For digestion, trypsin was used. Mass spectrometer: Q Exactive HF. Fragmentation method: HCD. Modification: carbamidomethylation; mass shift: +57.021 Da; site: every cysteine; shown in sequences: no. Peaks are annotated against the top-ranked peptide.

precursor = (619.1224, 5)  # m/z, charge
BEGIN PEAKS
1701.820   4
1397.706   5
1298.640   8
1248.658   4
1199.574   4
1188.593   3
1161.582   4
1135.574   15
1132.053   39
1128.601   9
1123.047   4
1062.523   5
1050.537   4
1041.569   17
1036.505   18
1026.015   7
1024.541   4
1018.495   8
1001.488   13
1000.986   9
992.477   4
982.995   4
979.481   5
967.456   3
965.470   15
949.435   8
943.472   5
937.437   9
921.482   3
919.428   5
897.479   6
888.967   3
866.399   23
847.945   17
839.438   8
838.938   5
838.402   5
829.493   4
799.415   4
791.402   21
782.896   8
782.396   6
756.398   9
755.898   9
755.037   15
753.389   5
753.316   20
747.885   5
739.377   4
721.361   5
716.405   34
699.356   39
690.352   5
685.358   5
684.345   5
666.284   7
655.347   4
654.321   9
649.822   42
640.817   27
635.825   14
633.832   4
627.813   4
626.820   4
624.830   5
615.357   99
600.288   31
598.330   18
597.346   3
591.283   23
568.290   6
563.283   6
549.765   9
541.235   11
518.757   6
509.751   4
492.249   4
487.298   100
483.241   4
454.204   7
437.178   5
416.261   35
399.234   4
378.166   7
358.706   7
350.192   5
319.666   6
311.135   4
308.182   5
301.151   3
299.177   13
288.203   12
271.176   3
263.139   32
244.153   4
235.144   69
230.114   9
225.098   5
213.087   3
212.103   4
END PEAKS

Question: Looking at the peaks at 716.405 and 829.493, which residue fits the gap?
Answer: Between the peaks lies a gap of 113.088, matching leucine or isoleucine (L/I), for which the residue mass is 113.084.

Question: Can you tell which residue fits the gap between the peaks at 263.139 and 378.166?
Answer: For a gap of 115.027, the match is aspartate (D), with residue mass 115.027.

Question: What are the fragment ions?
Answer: 288.203 y2, 416.261 y3, 487.298 y4, 244.153 y4++, 615.357 y5, 308.182 y5++, 716.405 y6, 358.706 y6++, 829.493 y7, 1041.569 y9, 1128.601 y10, 747.885 y13++, 791.402 y14++, 847.945 y15++, 897.479 y16++, 263.139 b2, 378.166 b3, 563.283 b5, 492.249 b9++, 549.765 b10++, 1199.574 b11, 600.288 b11++, 1298.640 b12, 649.822 b12++, 1397.706 b13, 699.356 b13++, 755.898 b14++, 799.415 b15++, 1026.015 b19++, 684.345 b19+++, 1132.053 b21++, 755.037 b21+++, 1188.593 b22++, 271.176 y2-NH3, 399.234 y3-NH3, 598.330 y5-NH3, 350.192 y6-NH3++, 1024.541 y9-NH3, 739.377 y13-NH3++, 782.396 y14-H2O++, 782.896 y14-NH3++, 838.938 y15-H2O++, 839.438 y15-NH3++, 888.967 y16-NH3++, 483.241 b9-H2O++, 591.283 b11-H2O++, 640.817 b12-H2O++, 690.352 b13-H2O++, 1123.047 b21-H2O++, 235.144 a2, 212.103 TQ-H2O internal, 213.087 PD internal, 225.098 HS internal, 230.114 TQ internal, 301.151 DGK internal, 437.178 HSPD internal, 454.204 STQH internal, 756.398 b14++ iso1

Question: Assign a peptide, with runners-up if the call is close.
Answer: {"YVDGKPHSVDTVVLSTQHSPDITQAQIR": "firm, 99%"}

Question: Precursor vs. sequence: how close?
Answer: Using the theoretical m/z of 619.1220, one obtains an error of +0.7 ppm.

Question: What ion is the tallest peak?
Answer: Peak m/z 487.298 -> y4: the last 4 residues (AQIR), charge 1+.